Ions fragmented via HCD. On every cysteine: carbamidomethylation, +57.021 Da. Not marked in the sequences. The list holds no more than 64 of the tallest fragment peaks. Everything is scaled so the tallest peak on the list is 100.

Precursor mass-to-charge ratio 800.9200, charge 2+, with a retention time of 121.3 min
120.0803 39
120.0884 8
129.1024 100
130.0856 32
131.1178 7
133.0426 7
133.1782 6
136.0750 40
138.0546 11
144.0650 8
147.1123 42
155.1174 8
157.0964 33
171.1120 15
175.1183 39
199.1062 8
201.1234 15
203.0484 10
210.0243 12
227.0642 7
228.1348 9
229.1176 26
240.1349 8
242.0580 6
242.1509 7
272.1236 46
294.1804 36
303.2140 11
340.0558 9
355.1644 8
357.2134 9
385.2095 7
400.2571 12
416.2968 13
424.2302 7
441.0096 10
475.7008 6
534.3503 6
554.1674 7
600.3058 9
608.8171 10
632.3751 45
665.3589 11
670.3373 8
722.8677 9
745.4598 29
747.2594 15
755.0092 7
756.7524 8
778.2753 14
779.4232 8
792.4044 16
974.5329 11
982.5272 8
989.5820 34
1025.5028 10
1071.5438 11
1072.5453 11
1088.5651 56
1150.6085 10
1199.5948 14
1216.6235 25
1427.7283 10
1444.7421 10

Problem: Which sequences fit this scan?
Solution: (carb)-LDLQNNDISELRK
Posterior probability: 99%

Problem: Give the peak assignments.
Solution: a1 129.1024, y1-NH3 130.0856, y1 147.1123, b1 157.0964, int. IS 201.1234, int. DL 229.1176, int. LQ 242.1509, b2 272.1236, y2 303.2140, a3 357.2134, b3 385.2095, y3 416.2968, y10-NH3^2 600.3058, y10^2 608.8171, y5 632.3751, y11^2 665.3589, y12^2 722.8677, y6 745.4598, p-NH3^2 792.4044, y8 974.5329, y9-NH3 1071.5438, y9-NH3 iso1 1072.5453, y9 1088.5651, y10-NH3 1199.5948, y10 1216.6235, y12-NH3 1427.7283, y12 1444.7421

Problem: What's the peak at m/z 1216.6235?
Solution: What appears at m/z 1216.6235 is y10, namely the last 10 residues (QNNDISELRK), charge 1+.

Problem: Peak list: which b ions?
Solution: b1, b2 and b3.

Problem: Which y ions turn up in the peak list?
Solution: y1, y2, y3, y5, y6, y8, y9, y10, y11 and y12.

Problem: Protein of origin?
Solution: Biglycan (BGN, P21810), residues 95 to 107.